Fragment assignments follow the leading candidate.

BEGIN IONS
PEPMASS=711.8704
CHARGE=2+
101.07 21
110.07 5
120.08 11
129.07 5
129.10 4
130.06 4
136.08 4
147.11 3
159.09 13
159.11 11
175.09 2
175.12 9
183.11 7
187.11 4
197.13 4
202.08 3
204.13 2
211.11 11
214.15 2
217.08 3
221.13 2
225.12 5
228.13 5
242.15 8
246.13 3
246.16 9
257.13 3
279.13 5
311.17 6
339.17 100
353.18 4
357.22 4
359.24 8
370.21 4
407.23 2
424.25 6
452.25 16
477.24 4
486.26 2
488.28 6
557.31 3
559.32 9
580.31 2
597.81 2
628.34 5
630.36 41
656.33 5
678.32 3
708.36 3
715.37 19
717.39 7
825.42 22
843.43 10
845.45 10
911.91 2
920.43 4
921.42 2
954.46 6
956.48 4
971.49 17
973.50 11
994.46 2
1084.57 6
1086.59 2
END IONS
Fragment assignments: nothing assigned
Call: no confident match

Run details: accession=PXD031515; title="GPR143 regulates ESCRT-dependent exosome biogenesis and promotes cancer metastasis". Source organism: Homo sapiens. Acquisition instrument: Q Exactive.